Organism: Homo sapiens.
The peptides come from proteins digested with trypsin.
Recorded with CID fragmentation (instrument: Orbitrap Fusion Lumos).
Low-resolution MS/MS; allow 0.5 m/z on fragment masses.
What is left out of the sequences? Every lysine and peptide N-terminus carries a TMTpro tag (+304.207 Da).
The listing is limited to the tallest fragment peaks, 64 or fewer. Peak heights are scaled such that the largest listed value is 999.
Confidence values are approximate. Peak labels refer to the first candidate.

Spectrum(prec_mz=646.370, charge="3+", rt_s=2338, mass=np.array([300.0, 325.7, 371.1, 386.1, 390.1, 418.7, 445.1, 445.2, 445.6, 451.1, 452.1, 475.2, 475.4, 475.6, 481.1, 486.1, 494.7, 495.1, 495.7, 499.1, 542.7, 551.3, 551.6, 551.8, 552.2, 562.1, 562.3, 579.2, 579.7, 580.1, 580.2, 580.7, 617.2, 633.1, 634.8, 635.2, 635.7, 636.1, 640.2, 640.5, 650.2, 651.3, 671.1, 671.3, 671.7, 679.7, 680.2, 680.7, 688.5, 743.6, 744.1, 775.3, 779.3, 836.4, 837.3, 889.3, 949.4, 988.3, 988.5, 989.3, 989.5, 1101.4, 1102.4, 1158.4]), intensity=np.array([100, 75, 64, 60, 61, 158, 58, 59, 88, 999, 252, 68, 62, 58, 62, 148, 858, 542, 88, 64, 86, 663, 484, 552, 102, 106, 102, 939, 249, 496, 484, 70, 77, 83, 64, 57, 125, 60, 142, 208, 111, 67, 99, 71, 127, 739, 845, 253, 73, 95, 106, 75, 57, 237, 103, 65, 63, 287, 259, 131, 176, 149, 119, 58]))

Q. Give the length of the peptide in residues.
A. A total of 13 residues.

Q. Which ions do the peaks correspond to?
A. y1 = 451.1; y2 = 579.2; b7^2 = 494.7; b11^2 = 680.2; b8^2 = 551.3; b7 = 988.3; y1+i = 452.1; b9^2 = 579.7; y5 = 836.4; parent-H2O^3 = 640.5; y5^2 = 418.7; b8 = 1101.4; b8+i = 1102.4; y3 = 650.2; y2-NH3 = 562.1; b12^2 = 744.1; y5+i = 837.3; b6^2 = 445.6; y3-NH3 = 633.1; b5 = 775.3; y3^2 = 325.7; y6^2 = 475.2; b6 = 889.3; y6 = 949.4; y4^2 = 390.1; b9 = 1158.4; y4 = 779.3; b10-H2O^2 = 635.2

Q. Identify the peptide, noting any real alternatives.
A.
1. PSQSANVLGEAQK	secure, 99%